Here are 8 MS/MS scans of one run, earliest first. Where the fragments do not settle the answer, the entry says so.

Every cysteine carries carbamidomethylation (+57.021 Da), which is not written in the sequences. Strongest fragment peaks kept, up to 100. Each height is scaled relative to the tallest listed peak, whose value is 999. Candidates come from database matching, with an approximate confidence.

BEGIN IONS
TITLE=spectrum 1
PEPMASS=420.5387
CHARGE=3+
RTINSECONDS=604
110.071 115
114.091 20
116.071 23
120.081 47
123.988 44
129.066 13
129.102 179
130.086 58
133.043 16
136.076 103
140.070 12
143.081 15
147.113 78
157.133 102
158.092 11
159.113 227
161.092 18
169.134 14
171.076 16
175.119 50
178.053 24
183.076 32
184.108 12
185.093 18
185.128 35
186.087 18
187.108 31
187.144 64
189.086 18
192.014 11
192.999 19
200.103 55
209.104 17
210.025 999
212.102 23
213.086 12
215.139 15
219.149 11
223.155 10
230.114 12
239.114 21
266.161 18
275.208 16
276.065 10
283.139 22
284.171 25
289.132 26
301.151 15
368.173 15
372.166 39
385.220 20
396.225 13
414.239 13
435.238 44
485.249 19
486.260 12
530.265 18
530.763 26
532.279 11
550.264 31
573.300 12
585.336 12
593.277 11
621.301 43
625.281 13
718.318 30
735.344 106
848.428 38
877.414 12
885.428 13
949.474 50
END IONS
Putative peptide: SVSTDTHFTHK (confidence 90%)
Formula: C54H82N16O19
Monoisotopic mass: 1258.5942 Da
Assignments: {"110.07": "immonium H", "120.08": "immonium F", "129.10": "y(1)-H2O", "130.09": "y(1)-NH3", "147.11": "y(1)", "159.11": "a(2)", "184.11": "y(3)-H2O++", "187.11": "b(2)", "266.16": "y(2)-H2O", "284.17": "y(2)", "385.22": "y(3)", "885.43": "y(7)"}

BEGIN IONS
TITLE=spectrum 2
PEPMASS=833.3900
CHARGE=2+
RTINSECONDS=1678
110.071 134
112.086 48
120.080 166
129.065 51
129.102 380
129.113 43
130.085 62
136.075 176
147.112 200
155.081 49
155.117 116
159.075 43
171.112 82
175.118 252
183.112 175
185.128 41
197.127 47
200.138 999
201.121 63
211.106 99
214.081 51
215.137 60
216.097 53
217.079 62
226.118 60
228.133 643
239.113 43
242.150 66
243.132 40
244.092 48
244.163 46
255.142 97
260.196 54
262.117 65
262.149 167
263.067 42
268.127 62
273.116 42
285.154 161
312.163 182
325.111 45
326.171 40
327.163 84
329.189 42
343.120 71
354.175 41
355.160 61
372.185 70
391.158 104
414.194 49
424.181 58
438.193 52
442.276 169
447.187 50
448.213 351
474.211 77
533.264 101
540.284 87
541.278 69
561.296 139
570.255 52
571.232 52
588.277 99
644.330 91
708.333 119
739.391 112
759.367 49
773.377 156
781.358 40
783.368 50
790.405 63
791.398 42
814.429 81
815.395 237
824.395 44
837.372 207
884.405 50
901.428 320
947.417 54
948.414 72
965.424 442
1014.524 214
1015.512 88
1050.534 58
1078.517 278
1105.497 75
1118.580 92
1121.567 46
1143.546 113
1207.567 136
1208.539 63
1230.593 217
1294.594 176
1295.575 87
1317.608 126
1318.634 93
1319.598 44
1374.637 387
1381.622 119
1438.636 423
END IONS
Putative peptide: NLGSSEIQEM(+15.99)IGESR (confidence 99%)
Formula: C66H112N20O28S
Monoisotopic mass: 1664.7676 Da
Assignments: {"112.09": "immonium R-NH3", "129.11": "immonium R", "171.11": "internal-LG", "175.12": "y(1)", "200.14": "a(2)", "211.11": "b(2)-NH3", "215.14": "internal-EI-CO", "217.08": "internal-SE", "228.13": "b(2)", "242.15": "internal-IQ", "243.13": "internal-EI", "262.15": "y(2)", "268.13": "b(3)-NH3", "285.15": "b(3)", "354.18": "b(4)-H2O", "355.16": "b(4)-NH3", "372.19": "b(4)", "447.19": "internal-EM(+15.99)IG", "448.21": "y(4)", "474.21": "y(8)-H2O++", "561.30": "y(5)", "570.26": "b(6)-H2O", "571.23": "b(6)-NH3", "644.33": "y(6)-CH4SO", "708.33": "y(6)", "773.38": "y(7)-CH4SO", "837.37": "y(7)", "901.43": "y(8)-CH4SO", "947.42": "y(8)-H2O", "948.41": "y(8)-NH3", "965.42": "y(8)", "1078.52": "y(9)", "1207.57": "y(10)", "1230.59": "y(11)-CH4SO", "1294.59": "y(11)", "1374.64": "y(13)-CH4SO", "1381.62": "y(12)", "1438.64": "y(13)"}

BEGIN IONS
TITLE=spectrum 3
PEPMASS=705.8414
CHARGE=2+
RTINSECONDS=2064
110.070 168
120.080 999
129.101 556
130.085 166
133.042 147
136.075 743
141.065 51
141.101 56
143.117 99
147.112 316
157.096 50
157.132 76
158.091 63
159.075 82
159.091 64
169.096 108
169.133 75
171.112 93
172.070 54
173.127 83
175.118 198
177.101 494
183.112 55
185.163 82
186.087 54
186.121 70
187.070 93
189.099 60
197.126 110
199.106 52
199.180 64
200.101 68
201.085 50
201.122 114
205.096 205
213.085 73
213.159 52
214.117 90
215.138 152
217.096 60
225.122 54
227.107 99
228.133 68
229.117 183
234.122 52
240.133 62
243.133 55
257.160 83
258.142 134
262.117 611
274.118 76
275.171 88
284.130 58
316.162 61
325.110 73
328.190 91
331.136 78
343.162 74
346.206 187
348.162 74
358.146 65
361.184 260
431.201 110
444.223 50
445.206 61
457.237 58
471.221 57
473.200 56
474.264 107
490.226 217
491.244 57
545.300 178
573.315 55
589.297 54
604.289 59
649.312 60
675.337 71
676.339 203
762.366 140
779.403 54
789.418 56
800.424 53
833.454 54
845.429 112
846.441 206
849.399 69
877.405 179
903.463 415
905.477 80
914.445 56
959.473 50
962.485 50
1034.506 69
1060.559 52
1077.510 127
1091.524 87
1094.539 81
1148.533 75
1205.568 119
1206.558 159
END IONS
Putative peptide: GFGGGMGGLMAQAQK with an M+1 precursor (confidence 99%)
Formula: C59H96N18O18S2
Monoisotopic mass: 1408.6591 Da
Assignments: {"120.08": "immonium F", "129.10": "y(1)-H2O", "130.09": "y(1)-NH3", "147.11": "y(1)", "172.07": "internal-GGG", "177.10": "a(2)", "205.10": "b(2)", "228.13": "internal-GGL", "234.12": "a(3)", "257.16": "y(2)-H2O", "258.14": "y(2)-NH3", "262.12": "b(3)", "275.17": "y(2)", "346.21": "y(3)", "358.15": "b(5)-H2O", "444.22": "internal-LMAQ", "457.24": "y(4)-NH3", "474.26": "y(4)", "545.30": "y(5)", "676.34": "y(6)", "789.42": "y(7)", "846.44": "y(8)", "903.46": "y(9)", "1034.51": "y(10)", "1091.52": "y(11)", "1205.57": "y(13)"}

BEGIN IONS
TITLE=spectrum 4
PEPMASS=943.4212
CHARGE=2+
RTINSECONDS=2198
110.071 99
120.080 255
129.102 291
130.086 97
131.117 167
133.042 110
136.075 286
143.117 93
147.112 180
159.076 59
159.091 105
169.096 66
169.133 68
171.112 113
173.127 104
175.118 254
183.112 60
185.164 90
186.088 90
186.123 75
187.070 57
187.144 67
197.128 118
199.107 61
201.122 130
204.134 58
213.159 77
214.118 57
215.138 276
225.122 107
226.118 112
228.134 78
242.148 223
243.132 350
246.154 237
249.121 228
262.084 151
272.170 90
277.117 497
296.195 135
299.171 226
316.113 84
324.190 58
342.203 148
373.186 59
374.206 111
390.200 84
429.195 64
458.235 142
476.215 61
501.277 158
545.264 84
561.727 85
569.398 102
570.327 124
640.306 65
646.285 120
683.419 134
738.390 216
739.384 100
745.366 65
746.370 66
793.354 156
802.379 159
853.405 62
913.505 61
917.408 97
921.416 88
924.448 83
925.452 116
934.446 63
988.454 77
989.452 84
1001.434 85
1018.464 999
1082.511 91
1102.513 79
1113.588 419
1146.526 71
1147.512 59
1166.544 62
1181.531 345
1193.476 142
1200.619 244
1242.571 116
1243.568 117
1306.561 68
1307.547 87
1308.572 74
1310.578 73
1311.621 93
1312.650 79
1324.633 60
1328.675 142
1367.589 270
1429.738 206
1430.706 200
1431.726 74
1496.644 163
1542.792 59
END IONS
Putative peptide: FEIEGEYPQFGNNDAR (confidence 99%)
Formula: C83H116N22O29
Monoisotopic mass: 1884.8279 Da
Assignments: {"120.08": "immonium F", "136.08": "immonium Y", "175.12": "y(1)", "246.15": "y(2)", "249.12": "a(2)", "277.12": "b(2)", "316.11": "internal-EGE", "373.19": "internal-PQF", "390.20": "b(3)", "429.20": "internal-EIEG", "646.29": "y(6)", "793.35": "y(7)", "921.42": "y(8)", "1001.43": "y(9)-NH3", "1018.46": "y(9)", "1181.53": "y(10)", "1310.58": "y(11)", "1367.59": "y(12)", "1496.64": "y(13)"}

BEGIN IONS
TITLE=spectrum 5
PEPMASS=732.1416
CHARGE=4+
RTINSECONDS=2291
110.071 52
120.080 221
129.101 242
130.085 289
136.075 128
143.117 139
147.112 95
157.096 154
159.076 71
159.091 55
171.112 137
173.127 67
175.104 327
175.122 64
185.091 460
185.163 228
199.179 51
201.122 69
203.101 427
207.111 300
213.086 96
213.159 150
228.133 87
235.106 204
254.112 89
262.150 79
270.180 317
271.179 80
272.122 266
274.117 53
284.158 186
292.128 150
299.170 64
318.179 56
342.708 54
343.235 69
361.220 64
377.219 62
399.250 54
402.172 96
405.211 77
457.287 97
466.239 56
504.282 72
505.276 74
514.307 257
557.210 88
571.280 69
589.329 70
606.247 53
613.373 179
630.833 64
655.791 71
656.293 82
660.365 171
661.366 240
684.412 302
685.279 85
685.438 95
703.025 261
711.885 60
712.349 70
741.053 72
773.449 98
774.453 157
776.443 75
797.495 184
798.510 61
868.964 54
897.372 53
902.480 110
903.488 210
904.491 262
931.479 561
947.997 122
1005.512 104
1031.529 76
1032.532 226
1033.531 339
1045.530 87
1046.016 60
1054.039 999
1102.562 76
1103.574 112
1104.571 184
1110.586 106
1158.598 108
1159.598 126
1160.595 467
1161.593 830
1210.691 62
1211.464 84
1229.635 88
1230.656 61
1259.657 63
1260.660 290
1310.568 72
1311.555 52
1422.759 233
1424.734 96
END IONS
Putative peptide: TTSFGIVIPDSAGEKPDQGEVIAVGPGKR (confidence 99%)
Formula: C128H209N35O43
Monoisotopic mass: 2924.5244 Da
Assignments: {"120.08": "immonium F", "175.10": "a(2)", "175.12": "y(1)", "185.09": "b(2)-H2O", "203.10": "b(2)", "228.13": "internal-AVG", "270.18": "internal-GIV", "272.12": "b(3)-H2O", "274.12": "internal-SFG-H2O", "292.13": "internal-SFG", "318.18": "internal-FGI", "342.71": "y(7)++", "399.25": "y(8)++", "405.21": "internal-SFGI", "457.29": "y(4)", "514.31": "y(5)", "613.37": "y(6)", "684.41": "y(7)", "703.03": "y(21)+++", "711.89": "y(14)++", "797.50": "y(8)", "868.96": "y(17)++", "904.49": "y(18)++", "948.00": "y(19)++", "1005.51": "y(20)++", "1031.53": "b(10)", "1045.53": "y(21)-NH3++", "1054.04": "y(21)++", "1110.59": "y(22)++", "1210.69": "y(12)", "1422.76": "y(14)"}

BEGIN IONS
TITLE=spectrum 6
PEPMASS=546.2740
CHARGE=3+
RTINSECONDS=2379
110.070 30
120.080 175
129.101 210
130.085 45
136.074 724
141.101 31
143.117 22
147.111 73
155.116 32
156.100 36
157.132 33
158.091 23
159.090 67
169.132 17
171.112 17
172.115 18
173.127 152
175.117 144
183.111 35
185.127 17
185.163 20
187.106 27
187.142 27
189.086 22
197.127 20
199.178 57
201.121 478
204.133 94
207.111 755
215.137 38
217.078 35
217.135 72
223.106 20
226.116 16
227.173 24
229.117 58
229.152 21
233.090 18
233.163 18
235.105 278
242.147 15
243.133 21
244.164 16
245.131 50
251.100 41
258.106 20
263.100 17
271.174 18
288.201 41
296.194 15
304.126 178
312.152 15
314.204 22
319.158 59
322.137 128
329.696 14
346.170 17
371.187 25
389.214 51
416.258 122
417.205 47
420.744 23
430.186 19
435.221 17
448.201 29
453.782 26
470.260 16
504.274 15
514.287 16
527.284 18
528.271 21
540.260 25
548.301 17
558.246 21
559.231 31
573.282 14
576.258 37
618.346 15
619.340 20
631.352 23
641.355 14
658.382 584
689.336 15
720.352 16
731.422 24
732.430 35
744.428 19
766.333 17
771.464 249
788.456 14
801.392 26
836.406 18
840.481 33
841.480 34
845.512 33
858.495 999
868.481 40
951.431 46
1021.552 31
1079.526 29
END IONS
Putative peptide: DIDTLKDFIQEN(+0.98)GK (confidence 99%)
Formula: C71H113N17O27
Monoisotopic mass: 1635.7992 Da
Assignments: {"120.08": "immonium F", "129.10": "y(1)-H2O", "130.09": "y(1)-NH3", "147.11": "y(1)", "187.11": "y(2)-NH3", "201.12": "a(2)", "204.13": "y(2)", "229.12": "b(2)", "319.16": "y(3)", "430.19": "y(4)-H2O", "448.20": "y(4)", "540.26": "precursor-H2O+++", "558.25": "y(5)-H2O", "559.23": "y(5)-NH3", "576.26": "y(5)", "689.34": "y(6)", "801.39": "b(7)", "836.41": "y(7)", "951.43": "y(8)", "1079.53": "y(9)"}

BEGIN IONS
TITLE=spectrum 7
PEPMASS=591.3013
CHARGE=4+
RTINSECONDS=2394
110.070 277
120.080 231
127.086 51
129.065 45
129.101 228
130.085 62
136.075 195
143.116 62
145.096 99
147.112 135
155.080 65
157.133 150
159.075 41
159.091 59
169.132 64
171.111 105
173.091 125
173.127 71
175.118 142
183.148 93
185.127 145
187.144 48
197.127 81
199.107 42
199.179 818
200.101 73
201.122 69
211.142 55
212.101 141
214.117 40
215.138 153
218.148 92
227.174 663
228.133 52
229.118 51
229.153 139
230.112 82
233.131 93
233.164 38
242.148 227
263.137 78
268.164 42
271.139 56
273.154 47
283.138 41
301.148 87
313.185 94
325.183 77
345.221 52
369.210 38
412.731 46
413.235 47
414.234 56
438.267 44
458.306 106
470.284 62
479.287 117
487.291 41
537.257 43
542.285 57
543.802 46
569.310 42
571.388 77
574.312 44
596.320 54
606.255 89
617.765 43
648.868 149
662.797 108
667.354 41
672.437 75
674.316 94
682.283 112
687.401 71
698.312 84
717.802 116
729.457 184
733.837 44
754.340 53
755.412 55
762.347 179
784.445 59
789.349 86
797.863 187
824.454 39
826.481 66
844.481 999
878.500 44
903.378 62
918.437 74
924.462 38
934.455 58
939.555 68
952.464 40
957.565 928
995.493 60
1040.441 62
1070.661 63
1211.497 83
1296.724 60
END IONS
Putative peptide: ATGAILGAIAGAAIGNHNN(+0.98)HSTSSR (confidence 80%) / ATGAILGAIAGAAIGNHN(+0.98)NHSTSSR (confidence 15%)
These differ only in where the modification sits.
Assignments, assuming the first: {"110.07": "immonium H", "145.10": "a(2)", "155.08": "b(2)-H2O", "173.09": "b(2)", "175.12": "y(1)", "200.10": "internal-AGA", "212.10": "b(3)-H2O", "230.11": "b(3)", "242.15": "internal-GAI", "271.14": "internal-AGAA", "273.15": "a(4)", "283.14": "b(4)-H2O", "301.15": "b(4)", "313.19": "internal-GAIA", "414.23": "b(5)", "537.26": "y(5)", "606.26": "y(11)++", "662.80": "y(12)++", "674.32": "y(6)", "698.31": "y(13)++", "733.84": "y(14)++", "762.35": "y(15)++", "789.35": "y(7)", "797.86": "y(16)++", "878.50": "b(11)-H2O", "903.38": "y(8)", "918.44": "y(19)++", "1040.44": "y(9)", "1211.50": "y(11)"}

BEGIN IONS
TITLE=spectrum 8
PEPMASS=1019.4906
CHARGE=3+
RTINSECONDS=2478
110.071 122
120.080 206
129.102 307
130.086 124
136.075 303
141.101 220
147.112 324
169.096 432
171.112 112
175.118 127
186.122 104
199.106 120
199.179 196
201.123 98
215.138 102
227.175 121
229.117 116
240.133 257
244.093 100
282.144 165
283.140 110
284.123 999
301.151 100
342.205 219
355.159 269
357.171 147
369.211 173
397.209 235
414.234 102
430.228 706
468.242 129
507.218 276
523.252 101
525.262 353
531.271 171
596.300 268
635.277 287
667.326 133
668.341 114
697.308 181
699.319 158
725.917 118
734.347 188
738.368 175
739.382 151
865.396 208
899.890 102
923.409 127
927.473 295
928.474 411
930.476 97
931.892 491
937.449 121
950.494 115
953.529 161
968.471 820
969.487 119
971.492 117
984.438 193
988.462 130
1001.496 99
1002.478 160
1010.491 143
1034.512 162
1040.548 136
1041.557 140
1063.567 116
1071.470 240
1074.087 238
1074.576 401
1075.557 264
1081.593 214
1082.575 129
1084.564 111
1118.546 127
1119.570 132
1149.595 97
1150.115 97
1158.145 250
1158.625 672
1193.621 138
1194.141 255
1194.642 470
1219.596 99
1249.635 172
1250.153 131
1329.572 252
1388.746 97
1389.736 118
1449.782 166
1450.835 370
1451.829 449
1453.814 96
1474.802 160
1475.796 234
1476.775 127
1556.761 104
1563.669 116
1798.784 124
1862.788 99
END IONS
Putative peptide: IIDLGN(+0.98)GQVGLIPTTSM(+15.99)GNSSSYVQCAEK (confidence 75%)
Assignments: {"129.10": "y(1)-H2O", "130.09": "y(1)-NH3", "136.08": "immonium Y", "147.11": "y(1)", "199.18": "a(2)", "227.18": "b(2)", "342.21": "b(3)", "507.22": "y(4)", "635.28": "y(5)", "667.33": "b(7)-NH3", "734.35": "y(6)", "899.89": "y(17)-CH4SO++", "931.89": "y(17)++", "950.49": "b(10)-H2O", "984.44": "y(8)", "1063.57": "b(11)-H2O", "1071.47": "y(9)", "1081.59": "b(11)", "1329.57": "y(12)", "1475.80": "b(15)-H2O", "1476.78": "b(15)-NH3", "1563.67": "y(14)", "1798.78": "y(17)-CH4SO", "1862.79": "y(17)"}

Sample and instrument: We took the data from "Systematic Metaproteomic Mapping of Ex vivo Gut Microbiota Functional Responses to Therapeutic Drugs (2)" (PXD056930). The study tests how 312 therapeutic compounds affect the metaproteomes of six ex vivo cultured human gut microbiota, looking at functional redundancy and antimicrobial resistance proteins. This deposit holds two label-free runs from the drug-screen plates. Sample details: organism: human gut metagenome; material: feces (ex vivo cultured gut microbiota). Enzyme used for proteolysis: trypsin. Instrument: Orbitrap Exploris 480, HCD.